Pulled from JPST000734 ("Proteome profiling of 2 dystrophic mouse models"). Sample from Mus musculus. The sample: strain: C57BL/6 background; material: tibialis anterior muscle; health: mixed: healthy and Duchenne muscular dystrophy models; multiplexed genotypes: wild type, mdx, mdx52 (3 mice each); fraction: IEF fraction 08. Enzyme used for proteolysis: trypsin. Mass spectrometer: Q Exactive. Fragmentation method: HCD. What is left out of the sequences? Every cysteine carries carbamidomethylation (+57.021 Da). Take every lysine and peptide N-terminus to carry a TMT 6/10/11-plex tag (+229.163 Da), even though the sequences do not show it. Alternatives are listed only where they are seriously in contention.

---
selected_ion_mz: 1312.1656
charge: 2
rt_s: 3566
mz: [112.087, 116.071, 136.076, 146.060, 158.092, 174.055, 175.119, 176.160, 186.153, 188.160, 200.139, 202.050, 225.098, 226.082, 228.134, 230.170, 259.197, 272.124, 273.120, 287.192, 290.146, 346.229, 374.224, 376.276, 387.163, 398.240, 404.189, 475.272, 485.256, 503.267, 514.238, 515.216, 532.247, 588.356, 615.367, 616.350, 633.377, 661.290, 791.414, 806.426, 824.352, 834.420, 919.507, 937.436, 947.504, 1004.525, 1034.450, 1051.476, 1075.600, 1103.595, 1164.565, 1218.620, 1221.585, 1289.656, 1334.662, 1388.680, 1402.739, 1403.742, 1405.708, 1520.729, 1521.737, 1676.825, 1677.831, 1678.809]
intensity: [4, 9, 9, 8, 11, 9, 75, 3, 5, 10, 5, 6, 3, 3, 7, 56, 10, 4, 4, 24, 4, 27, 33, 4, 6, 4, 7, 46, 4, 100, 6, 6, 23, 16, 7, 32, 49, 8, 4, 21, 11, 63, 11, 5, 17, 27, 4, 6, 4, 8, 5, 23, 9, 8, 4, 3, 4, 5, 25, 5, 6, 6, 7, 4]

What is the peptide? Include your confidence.
* GSELW[Dioxidation]LGVDALGLNIYEQNDR 90%

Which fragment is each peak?
175.12 y1
290.15 y2
404.19 y3
532.25 y4
661.29 y5
824.35 y6
937.44 y7
1051.48 y8
1164.57 y9
1221.59 y10
1334.66 y11
1405.71 y12
1520.73 y13
1676.83 y15
287.19 b1
374.22 b2
503.27 b3
616.35 b4
834.42 b5
947.50 b6
1004.53 b7
1103.60 b8
1218.62 b9
1289.66 b10
1402.74 b11
158.09 y1-17
273.12 y2-17
387.16 y3-17
514.24 y4-18
515.22 y4-17
1034.45 y8-17
1388.68 y12-17
485.26 b3-18
259.20 a1
346.23 a2
475.27 a3
588.36 a4
806.43 a5
919.51 a6
1075.60 a8
200.14 int(LN-28)
228.13 int(LN)
272.12 int(GVD)
398.24 int(LGLN)
112.09 Imm-R-17
136.08 Imm-Y
230.17 cleaved tag
1403.74 b11 13C
1521.74 y13 13C
1677.83 y15 13C